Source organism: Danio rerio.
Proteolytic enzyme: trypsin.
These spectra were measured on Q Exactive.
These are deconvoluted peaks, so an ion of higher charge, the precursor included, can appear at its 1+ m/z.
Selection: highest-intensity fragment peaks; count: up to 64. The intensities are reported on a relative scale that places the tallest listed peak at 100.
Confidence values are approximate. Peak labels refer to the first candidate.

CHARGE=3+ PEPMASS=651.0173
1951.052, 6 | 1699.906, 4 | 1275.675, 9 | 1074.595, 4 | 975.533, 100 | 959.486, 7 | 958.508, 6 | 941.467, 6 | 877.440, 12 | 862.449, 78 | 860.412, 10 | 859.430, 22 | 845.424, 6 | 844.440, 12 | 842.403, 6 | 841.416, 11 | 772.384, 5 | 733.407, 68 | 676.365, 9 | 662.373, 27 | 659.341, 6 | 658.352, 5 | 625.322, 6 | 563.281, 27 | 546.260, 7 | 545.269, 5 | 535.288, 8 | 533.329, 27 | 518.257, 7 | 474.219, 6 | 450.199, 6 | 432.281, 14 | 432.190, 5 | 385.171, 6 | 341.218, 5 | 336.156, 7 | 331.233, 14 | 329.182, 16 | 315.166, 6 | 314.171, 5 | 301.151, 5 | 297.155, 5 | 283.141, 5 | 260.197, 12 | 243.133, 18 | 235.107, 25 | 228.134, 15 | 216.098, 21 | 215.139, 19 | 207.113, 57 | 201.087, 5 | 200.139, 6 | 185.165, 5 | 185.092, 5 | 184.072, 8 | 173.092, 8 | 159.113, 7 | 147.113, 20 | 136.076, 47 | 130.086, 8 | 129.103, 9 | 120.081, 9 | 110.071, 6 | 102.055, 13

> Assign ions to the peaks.
147.113: y(1)
260.197: y(2)
331.233: y(3)
432.281: y(4)
533.329: y(5)
662.373: y(6)
733.407: y(7)
862.449: y(8)
975.533: y(9)
1074.595: y(10)
1275.675: y(12)
235.107: b(2)
336.156: b(3)
450.199: b(4)
563.281: b(5)
676.365: b(6)
877.440: b(8)
129.103: y(1)-H2O
130.086: y(1)-NH3
844.440: y(8)-H2O
845.424: y(8)-NH3
1699.906: y(16)-NH3
432.190: b(4)-H2O
545.269: b(5)-H2O
546.260: b(5)-NH3
658.352: b(6)-H2O
659.341: b(6)-NH3
859.430: b(8)-H2O
860.412: b(8)-NH3
959.486: b(9)-NH3
207.113: a(2)
535.288: a(5)
173.092: internal-TA
200.139: internal-NI-CO
201.087: internal-EA
215.139: internal-LE-CO
216.098: internal-TN
228.134: internal-NI
243.133: internal-LE
283.141: internal-NSV-H2O
297.155: internal-INS-H2O
301.151: internal-NSV
314.171: internal-LEA
315.166: internal-INS
329.182: internal-TNI
341.218: internal-NII
102.055: immonium E
136.076: immonium Y

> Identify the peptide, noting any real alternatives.
* AYTNIINSVLEAETTALK - 0.99

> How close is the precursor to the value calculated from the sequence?
The error is -0.5 ppm relative to the theoretical m/z of 651.0176.

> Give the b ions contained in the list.
b2, b3, b4, b5, b6 and b8.

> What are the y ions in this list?
y1, y2, y3, y4, y5, y6, y7, y8, y9, y10 and y12.